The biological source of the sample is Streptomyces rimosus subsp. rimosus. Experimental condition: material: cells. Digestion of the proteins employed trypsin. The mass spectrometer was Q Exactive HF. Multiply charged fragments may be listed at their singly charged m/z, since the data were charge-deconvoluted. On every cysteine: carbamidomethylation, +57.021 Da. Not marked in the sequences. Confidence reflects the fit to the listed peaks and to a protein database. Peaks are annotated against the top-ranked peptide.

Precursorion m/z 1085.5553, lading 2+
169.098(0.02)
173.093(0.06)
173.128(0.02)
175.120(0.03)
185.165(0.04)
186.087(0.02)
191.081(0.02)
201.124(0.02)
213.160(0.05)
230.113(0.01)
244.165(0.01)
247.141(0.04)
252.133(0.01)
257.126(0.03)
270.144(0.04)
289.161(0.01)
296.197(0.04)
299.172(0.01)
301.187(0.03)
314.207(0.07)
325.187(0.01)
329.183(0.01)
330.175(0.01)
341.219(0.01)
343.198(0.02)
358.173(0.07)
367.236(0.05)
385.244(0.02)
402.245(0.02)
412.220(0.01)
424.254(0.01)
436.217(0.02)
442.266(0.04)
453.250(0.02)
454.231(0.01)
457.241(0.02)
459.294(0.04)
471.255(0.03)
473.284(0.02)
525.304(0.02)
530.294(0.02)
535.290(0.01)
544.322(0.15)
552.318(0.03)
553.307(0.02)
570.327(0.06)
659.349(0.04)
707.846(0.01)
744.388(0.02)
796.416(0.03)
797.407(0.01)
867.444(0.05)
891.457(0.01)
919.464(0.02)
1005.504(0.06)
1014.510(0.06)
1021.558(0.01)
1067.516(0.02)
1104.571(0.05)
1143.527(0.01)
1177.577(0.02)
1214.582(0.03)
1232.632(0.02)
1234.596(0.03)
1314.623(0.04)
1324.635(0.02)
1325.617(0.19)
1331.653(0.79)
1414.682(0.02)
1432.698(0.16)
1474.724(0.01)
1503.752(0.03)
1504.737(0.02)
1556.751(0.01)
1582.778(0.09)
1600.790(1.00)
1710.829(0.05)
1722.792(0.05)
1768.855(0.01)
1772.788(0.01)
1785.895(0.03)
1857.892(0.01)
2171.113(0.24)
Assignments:
mz,ion
175.120,y1
289.161,y2
402.245,y3
473.284,y4
544.322,y5
659.349,y6
796.416,y7
867.444,y8
1014.510,y9
1177.577,y10
1234.596,y11
1331.653,y12
1432.698,y13
1503.752,y14
1600.790,y15
213.160,b2
314.207,b3
385.244,b4
442.266,b5
570.327,b6
1768.855,b18
1314.623,y12-NH3
1414.682,y13-H2O
707.846,y13-H2O++
1582.778,y15-H2O
1710.829,y16-H2O
296.197,b3-H2O
367.236,b4-H2O
424.254,b5-H2O
552.318,b6-H2O
185.165,a2
169.098,internal PA
173.093,internal TA
173.128,internal VT-CO
186.087,internal GQ
201.124,internal VT
230.113,internal TAG
252.133,internal PAT-H2O
257.126,internal AGQ
270.144,internal PAT
299.172,internal ALN
329.183,internal VTAG
358.173,internal TAGQ
Sequence: LVTAGQPATPGYFAHDAALNR (confidence 0.99)
Elemental formula: C97H148N28O29
Calculated monoisotopic mass: 2169.0967 Da
Organism: Streptomyces rimosus
Residues the ladder does not order: L1-V2